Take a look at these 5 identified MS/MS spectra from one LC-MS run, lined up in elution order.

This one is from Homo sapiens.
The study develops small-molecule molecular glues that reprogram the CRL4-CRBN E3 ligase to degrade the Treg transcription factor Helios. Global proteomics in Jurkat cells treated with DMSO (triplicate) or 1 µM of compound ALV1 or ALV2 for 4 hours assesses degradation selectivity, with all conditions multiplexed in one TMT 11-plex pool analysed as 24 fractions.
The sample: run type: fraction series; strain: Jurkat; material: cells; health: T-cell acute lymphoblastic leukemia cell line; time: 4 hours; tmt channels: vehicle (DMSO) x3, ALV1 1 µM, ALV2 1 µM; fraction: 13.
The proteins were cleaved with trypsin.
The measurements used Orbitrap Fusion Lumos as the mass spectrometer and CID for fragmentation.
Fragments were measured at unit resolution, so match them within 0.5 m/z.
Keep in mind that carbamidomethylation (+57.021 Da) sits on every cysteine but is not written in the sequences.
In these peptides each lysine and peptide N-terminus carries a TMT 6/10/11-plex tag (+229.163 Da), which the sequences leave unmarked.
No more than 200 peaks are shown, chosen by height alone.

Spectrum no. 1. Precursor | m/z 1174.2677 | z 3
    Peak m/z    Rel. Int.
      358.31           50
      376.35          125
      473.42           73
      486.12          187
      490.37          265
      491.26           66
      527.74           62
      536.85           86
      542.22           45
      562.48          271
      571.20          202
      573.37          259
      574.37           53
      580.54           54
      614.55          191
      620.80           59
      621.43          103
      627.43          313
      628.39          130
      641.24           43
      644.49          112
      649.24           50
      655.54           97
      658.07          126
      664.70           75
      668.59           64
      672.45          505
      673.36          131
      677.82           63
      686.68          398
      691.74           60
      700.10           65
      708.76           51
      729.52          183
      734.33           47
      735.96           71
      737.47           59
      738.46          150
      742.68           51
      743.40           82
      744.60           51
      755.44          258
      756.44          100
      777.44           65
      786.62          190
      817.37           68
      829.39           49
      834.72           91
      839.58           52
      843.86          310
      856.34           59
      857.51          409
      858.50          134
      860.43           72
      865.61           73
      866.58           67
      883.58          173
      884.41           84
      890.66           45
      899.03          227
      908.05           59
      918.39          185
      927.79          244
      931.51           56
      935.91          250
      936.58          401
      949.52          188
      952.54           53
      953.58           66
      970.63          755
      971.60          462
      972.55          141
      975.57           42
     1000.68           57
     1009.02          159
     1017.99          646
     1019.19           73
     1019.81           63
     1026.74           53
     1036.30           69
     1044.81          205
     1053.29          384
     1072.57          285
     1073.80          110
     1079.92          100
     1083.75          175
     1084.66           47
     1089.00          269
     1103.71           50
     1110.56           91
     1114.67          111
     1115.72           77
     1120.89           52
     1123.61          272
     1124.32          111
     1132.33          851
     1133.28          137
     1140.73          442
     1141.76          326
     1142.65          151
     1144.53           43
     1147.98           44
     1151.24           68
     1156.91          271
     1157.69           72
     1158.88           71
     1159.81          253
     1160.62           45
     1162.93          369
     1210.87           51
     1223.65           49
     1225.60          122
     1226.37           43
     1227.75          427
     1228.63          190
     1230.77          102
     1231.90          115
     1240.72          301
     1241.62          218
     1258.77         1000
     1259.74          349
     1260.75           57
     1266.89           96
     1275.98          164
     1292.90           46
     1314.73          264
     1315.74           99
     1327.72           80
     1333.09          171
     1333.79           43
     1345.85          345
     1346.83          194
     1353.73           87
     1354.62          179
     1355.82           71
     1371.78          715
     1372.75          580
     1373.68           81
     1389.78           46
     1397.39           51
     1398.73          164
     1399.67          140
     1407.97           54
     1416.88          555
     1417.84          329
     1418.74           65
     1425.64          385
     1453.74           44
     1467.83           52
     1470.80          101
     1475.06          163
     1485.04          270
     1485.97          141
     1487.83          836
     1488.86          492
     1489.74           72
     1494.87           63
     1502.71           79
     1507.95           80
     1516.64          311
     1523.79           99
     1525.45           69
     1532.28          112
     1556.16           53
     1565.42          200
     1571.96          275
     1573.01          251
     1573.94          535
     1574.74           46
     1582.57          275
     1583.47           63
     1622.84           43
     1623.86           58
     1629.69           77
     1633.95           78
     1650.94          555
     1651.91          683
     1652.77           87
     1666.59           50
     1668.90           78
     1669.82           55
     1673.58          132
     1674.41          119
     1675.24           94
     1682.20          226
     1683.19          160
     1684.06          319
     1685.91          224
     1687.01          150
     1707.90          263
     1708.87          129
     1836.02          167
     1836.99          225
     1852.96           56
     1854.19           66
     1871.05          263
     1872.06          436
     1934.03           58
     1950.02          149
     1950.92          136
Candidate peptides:
  QTNVGQNTSVSAAYGQNSLGSSGLSQQHNK (prob. 99%)
Calculated monoisotopic mass: 3519.7708 Da
Order not shown by the fragments: T2-N3, N7-T8
Peak identities:
- y1, 376.35
- y2-NH3, 473.42
- y2, 490.37
- y2 iso1, 491.26
- b3, 573.37
- b3 iso1, 574.37
- y9^2+, 614.55
- y3, 627.43
- y3 iso1, 628.39
- a4, 644.49
- y10^2+, 658.07
- b4, 672.45
- b4 iso1, 673.36
- y11^2+, 686.68
- b5, 729.52
- y4-H2O, 737.47
- y4-NH3, 738.46
- y4, 755.44
- y4 iso1, 756.44
- y13^2+, 786.62
- b6-H2O, 839.58
- b6, 857.51
- b6 iso1, 858.50
- y5-H2O, 865.61
- y5, 883.58
- y5 iso1, 884.41
- y6, 970.63
- b17^2+, 975.57
- y17^2+, 1017.99
- y18^2+, 1053.29
- b8, 1072.57
- y7, 1083.75
- y7 iso1, 1084.66
- y20^2+, 1132.33
- y8, 1140.73
- y8 iso1, 1141.76
- b9, 1159.81
- b9 iso1, 1160.62
- y9, 1227.75
- y9 iso1, 1228.63
- a10, 1230.77
- b10-H2O, 1240.72
- b10-H2O iso1, 1241.62
- b10, 1258.77
- b10 iso1, 1259.74
- y10, 1314.73
- y10 iso1, 1315.74
- b11-H2O, 1327.72
- y24^2+, 1333.09
- b11, 1345.85
- b11 iso1, 1346.83
- y11, 1371.78
- y11 iso1, 1372.75
- b12, 1416.88
- b12 iso1, 1417.84
- y26^2+, 1425.64
- y12-NH3, 1467.83
- b13-NH3, 1470.80
- y27^2+, 1475.06
- y12, 1485.04
- y12 iso1, 1485.97
- b13, 1487.83
- b13 iso1, 1488.86
- b28^2+, 1516.64
- y13, 1571.96
- y13 iso1, 1573.01
- y29^2+, 1582.57
- b14-NH3, 1633.95
- b14, 1650.94
- b14 iso1, 1651.91
- y14-NH3, 1668.90
- y14-NH3 iso1, 1669.82
- y14, 1685.91
- y14 iso1, 1687.01
- b15, 1707.90
- b15 iso1, 1708.87
- b16, 1836.02
- b16 iso1, 1836.99
- y16, 1871.05
- b17, 1950.02
- b17 iso1, 1950.92

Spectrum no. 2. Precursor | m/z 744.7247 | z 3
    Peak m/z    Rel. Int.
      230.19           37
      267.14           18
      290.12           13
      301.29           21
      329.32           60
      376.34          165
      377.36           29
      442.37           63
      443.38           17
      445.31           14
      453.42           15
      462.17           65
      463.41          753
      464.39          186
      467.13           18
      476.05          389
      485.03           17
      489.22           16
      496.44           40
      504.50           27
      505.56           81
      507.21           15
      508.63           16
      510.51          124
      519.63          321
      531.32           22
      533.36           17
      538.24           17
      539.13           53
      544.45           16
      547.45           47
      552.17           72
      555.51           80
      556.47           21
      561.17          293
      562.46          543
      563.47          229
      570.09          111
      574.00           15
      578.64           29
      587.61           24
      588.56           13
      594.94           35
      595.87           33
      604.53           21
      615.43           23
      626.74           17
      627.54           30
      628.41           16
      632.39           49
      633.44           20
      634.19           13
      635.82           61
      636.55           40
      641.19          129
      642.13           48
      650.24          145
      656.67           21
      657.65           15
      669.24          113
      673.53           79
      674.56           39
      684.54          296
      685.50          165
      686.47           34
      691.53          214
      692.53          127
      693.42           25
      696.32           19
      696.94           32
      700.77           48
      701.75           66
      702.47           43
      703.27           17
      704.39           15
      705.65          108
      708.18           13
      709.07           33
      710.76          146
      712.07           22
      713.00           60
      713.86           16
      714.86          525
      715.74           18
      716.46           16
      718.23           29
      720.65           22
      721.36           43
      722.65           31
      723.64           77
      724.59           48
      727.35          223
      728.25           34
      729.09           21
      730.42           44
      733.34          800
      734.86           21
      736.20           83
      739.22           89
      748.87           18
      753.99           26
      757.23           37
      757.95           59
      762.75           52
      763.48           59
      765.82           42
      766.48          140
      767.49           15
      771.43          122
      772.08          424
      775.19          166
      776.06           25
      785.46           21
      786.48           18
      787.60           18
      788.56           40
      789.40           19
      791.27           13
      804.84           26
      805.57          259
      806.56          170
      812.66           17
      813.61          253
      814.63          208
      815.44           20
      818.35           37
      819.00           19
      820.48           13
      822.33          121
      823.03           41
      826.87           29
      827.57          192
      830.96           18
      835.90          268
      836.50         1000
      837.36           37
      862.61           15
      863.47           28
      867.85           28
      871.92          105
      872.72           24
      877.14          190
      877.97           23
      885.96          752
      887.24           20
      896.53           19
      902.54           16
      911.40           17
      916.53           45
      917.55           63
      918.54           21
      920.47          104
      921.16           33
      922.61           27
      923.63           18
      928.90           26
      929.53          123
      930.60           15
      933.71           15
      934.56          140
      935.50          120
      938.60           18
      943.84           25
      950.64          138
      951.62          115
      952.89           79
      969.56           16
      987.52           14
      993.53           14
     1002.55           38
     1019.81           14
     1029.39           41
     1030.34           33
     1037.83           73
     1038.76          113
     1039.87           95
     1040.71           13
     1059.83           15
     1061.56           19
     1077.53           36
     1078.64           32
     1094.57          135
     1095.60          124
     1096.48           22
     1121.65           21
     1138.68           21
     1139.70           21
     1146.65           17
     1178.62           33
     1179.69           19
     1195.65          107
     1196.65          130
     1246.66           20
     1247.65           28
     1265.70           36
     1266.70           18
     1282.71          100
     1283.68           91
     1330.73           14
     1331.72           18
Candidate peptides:
  VILEEHSTCENEVSK (prob. 99%)
Calculated monoisotopic mass: 2231.1509 Da
Order not shown by the fragments: none
Peak identities:
- a1, 301.29
- b1, 329.32
- y1, 376.34
- y1 iso1, 377.36
- b2, 442.37
- b2 iso1, 443.38
- y2, 463.41
- y2 iso1, 464.39
- b6^2+, 476.05
- b7-H2O^2+, 510.51
- b7^2+, 519.63
- b3, 555.51
- b3 iso1, 556.47
- y3, 562.46
- y3 iso1, 563.47
- b8^2+, 570.09
- b9^2+, 650.24
- y4-H2O, 673.53
- b4, 684.54
- b4 iso1, 685.50
- y4, 691.53
- y4 iso1, 692.53
- b10-H2O^2+, 705.65
- y10^2+, 710.76
- b11^2+, 771.43
- y11^2+, 775.19
- y5-NH3, 788.56
- y5-NH3 iso1, 789.40
- y5, 805.57
- y5 iso1, 806.56
- b5, 813.61
- b12^2+, 835.90
- y6-NH3, 917.55
- y6-NH3 iso1, 918.54
- y6, 934.56
- b6, 950.64
- y7, 1094.57
- b8, 1138.68
- y8, 1195.65
- y9, 1282.71
- y9 iso1, 1283.68

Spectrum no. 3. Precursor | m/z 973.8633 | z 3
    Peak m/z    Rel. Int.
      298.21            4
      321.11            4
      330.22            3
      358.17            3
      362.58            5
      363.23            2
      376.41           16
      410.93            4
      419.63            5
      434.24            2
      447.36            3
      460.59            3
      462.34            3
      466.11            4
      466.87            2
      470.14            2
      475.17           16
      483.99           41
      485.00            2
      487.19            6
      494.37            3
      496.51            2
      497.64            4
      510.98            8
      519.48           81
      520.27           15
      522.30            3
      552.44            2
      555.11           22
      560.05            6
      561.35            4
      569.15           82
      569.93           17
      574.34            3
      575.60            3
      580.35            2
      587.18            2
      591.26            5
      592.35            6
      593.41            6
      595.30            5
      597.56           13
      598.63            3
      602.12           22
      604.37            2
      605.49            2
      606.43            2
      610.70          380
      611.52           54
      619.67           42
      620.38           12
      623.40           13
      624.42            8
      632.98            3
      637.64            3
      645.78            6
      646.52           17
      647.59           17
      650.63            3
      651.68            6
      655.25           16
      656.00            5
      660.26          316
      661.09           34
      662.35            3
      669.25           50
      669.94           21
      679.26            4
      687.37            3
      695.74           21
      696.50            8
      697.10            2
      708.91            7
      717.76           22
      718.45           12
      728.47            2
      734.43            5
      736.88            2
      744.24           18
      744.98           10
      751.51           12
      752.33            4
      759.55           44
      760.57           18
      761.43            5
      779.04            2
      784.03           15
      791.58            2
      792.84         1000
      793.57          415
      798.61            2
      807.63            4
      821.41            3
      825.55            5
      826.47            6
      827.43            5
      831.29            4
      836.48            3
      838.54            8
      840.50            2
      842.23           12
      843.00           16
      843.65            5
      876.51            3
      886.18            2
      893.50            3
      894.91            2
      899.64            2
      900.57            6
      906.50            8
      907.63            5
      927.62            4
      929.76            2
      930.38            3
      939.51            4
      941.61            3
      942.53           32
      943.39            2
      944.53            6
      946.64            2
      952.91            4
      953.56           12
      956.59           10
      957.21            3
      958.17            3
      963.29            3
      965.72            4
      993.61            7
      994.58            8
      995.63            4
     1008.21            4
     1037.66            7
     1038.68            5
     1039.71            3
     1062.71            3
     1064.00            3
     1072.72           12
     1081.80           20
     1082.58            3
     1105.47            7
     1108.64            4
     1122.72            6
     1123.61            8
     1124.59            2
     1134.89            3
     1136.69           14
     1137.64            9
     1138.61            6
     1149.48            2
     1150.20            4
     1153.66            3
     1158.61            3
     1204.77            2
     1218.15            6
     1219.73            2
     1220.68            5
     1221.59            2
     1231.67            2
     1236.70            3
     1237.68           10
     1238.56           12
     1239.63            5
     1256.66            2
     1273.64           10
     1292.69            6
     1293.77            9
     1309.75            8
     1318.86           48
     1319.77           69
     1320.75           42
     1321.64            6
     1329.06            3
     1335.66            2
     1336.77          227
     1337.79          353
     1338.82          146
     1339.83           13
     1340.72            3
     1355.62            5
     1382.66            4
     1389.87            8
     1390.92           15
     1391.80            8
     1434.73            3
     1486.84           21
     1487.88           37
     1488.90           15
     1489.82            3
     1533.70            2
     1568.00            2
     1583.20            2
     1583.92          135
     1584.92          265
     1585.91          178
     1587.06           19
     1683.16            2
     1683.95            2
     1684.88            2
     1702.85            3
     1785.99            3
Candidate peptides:
  QQHQSQAVTVPPPGLESFPSQAK (prob. 99%)
Calculated monoisotopic mass: 2918.5656 Da
Order not shown by the fragments: Q1-Q6, P13-F18, P19-K23
Peak identities:
- b6^2+, 483.99
- b7^2+, 519.48
- b8^2+, 569.15
- b9^2+, 619.67
- b10^2+, 669.25
- y11^2+, 695.74
- b11^2+, 717.76
- y5, 759.55
- y5 iso1, 760.57
- y13^2+, 792.84
- y16^2+, 942.53
- b10-H2O, 1318.86
- b10-NH3, 1319.77
- b10-NH3 iso1, 1320.75
- b10, 1336.77
- y12, 1486.84
- y13, 1583.92

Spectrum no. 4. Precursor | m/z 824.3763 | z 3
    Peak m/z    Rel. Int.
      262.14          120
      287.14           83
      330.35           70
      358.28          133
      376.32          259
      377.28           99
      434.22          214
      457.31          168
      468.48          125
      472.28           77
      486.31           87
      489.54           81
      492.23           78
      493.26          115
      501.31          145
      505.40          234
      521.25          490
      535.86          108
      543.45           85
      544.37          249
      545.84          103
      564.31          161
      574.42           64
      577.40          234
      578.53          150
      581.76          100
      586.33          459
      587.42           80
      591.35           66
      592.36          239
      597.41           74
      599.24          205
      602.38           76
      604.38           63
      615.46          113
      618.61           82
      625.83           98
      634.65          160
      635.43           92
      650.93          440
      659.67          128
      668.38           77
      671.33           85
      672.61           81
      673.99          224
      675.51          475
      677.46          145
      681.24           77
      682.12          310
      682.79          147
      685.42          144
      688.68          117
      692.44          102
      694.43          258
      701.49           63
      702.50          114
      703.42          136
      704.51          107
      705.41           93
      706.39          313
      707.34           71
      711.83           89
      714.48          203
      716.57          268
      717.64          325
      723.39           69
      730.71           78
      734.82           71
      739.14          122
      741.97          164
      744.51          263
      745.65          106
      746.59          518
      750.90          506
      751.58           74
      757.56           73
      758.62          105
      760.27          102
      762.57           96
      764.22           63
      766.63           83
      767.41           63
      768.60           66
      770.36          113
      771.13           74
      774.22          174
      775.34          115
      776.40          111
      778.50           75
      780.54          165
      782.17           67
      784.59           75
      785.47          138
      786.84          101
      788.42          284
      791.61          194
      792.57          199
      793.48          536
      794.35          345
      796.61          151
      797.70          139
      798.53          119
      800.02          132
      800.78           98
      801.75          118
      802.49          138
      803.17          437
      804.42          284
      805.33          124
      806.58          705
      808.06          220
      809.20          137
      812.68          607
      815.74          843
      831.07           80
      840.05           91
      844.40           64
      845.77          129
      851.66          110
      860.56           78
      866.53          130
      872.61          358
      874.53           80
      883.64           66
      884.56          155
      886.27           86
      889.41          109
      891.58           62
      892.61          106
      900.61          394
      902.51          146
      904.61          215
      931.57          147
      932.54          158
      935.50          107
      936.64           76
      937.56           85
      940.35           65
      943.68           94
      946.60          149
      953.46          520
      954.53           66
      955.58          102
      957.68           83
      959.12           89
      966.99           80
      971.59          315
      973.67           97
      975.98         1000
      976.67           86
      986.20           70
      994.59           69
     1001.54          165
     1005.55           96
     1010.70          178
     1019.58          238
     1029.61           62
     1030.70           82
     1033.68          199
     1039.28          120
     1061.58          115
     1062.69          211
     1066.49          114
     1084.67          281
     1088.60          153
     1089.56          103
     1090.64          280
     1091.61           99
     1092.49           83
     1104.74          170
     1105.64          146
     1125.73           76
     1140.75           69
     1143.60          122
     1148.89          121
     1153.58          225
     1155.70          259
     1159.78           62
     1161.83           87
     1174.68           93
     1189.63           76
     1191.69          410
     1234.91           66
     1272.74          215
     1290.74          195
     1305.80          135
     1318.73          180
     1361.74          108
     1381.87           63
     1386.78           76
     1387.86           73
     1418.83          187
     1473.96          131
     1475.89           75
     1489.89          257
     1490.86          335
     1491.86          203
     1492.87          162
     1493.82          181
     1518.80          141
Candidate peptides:
  GPGSWWTSTESLCSNASGDSR (prob. 90%)
Calculated monoisotopic mass: 2470.1022 Da
Order not shown by the fragments: P2-W5, G18-D19, S20-R21
Peak identities:
- y2, 262.14
- b1, 287.14
- y4, 434.22
- y5, 521.25
- y6-H2O, 574.42
- y11^2+, 577.40
- y6, 592.36
- b10-H2O^2+, 650.93
- y13^2+, 692.44
- b11^2+, 703.42
- y7, 706.39
- y7 iso1, 707.34
- b5, 714.48
- b12-H2O^2+, 750.90
- y8, 793.48
- y8 iso1, 794.35
- b13-H2O^2+, 831.07
- b13^2+, 840.05
- b14-H2O^2+, 874.53
- b6, 900.61
- y9, 953.46
- y9 iso1, 954.53
- b16^2+, 975.98
- b7, 1001.54
- b17^2+, 1019.58
- y10, 1066.49
- b8, 1088.60
- b8 iso1, 1089.56
- y11, 1153.58
- b9, 1189.63
- b10, 1318.73
- b12, 1518.80

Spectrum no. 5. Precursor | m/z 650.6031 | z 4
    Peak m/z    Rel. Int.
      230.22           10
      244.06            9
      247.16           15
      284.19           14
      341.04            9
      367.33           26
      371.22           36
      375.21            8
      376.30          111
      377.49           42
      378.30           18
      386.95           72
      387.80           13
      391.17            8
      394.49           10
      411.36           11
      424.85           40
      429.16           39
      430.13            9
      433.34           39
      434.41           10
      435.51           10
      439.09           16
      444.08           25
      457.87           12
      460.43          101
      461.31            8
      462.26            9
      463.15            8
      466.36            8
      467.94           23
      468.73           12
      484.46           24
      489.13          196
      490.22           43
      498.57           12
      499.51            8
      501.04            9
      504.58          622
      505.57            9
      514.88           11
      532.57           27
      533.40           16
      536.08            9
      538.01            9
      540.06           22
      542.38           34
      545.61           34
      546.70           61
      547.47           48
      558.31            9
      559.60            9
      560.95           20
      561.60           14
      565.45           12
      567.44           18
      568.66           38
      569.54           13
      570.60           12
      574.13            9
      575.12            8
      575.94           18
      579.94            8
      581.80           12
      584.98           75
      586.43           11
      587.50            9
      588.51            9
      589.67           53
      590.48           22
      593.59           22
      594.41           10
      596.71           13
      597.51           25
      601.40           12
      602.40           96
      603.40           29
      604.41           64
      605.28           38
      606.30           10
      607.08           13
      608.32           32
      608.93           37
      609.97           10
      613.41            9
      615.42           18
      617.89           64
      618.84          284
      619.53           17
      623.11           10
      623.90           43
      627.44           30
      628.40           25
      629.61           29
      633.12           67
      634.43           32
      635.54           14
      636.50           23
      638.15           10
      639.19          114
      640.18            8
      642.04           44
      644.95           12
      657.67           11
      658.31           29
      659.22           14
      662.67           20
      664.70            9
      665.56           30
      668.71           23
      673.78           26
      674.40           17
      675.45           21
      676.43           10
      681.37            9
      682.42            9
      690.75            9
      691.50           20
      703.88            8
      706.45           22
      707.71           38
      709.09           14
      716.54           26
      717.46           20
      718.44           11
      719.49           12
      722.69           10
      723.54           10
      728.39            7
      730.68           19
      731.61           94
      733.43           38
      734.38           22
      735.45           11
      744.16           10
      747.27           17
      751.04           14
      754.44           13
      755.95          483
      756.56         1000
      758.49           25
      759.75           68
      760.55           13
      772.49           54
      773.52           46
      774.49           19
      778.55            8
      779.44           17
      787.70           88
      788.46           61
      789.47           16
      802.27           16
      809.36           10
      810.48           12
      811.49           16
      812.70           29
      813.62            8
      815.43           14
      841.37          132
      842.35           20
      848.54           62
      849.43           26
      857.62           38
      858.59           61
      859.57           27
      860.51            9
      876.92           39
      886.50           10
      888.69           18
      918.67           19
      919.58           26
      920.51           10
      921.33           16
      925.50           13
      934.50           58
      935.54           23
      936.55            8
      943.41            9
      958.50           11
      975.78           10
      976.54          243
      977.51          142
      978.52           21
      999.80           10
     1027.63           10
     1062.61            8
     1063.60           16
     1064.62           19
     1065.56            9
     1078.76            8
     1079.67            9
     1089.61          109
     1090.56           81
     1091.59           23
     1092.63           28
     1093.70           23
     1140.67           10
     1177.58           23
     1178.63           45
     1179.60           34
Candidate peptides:
  QMLMDAGLPVVHCPSHIIPVR (prob. 99%)
Calculated monoisotopic mass: 2598.3800 Da
Order not shown by the fragments: Q1-L3, P9-V11, H12-H16, P19-R21
Peak identities:
- y3, 371.22
- y4, 484.46
- b2 or b7^2+, 489.13
- y13^3+, 504.58
- y5, 597.51
- b3, 602.40
- b3 iso1, 603.40
- y10^2+, 608.32
- b4, 733.43
- b4 iso1, 734.38
- y13^2+, 755.95
- b13^2+ or y15^2+, 841.37
- b5, 848.54
- b5 iso1, 849.43
- b6, 919.58
- b6 iso1, 920.51
- b7, 976.54
- b7 iso1, 977.51
- b8, 1089.61
- b8 iso1, 1090.56